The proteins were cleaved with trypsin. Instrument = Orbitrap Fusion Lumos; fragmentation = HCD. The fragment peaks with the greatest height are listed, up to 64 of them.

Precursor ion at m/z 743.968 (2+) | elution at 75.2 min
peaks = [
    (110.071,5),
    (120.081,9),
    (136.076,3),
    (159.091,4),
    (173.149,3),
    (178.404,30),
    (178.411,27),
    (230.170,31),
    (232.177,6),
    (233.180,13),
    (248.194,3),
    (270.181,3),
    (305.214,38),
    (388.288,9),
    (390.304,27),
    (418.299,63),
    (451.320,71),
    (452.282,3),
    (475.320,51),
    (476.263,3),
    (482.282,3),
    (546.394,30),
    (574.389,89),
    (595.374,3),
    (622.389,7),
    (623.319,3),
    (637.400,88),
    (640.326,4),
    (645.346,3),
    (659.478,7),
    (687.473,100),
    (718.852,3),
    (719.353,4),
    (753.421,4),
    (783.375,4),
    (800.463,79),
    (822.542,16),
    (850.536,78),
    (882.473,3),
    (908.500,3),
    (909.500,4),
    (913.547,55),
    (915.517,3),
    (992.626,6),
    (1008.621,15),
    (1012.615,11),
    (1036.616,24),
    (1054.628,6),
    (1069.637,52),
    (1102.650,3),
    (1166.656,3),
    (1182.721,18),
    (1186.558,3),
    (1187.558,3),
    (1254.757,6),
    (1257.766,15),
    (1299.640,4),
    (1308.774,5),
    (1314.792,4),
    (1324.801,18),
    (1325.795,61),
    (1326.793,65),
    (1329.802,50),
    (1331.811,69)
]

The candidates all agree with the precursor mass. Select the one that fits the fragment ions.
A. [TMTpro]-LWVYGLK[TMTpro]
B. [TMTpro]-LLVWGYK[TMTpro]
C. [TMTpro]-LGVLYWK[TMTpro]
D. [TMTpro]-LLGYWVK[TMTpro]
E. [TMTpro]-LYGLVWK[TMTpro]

C, i.e. [TMTpro]-LGVLYWK[TMTpro]. Matched fragment ions of the b and y series: 4 for A, 4 for B, 12 for C, 4 for D and 6 for E.

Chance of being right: 99%
Fragment assignments: 136.08 Imm-Y, 159.09 Imm-W, 270.18 internal GVL, 305.21 tag ion, 390.30 a1+, 418.30 b1+, 451.32 y1+, 475.32 b2+, 546.39 a3+, 574.39 b3+, 637.40 y2+, 659.48 a4+, 687.47 b4+, 800.46 y3+, 822.54 a5+, 850.54 b5+, 913.55 y4+, 1008.62 a6+, 1012.62 y5+, 1036.62 b6+, 1069.64 y6+